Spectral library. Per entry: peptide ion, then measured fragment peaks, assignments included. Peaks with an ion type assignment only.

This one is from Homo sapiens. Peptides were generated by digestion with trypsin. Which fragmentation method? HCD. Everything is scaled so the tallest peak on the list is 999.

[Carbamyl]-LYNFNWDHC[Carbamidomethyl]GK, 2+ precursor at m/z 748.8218
110.072 154 imm. H
120.081 174 imm. F
129.102 712 a_1
130.087 72 y_1-NH3
136.076 999 imm. Y
147.113 85 y_1
157.097 353 b_1
186.123 80 y_2-H2O
204.134 98 y_2
234.123 79 internal-NF-CO
262.119 104 internal-NF
278.113 205 internal-YN
298.096 87 internal-HC[Carbamidomethyl]
320.162 89 b_2
364.164 196 y_3
501.223 257 y_4
616.247 129 y_5
802.328 143 y_6
899.346 56 y_7-NH3
916.371 168 y_7
1063.444 102 y_8
1160.444 51 y_9-NH3
1177.481 80 y_9
Probability: 0.99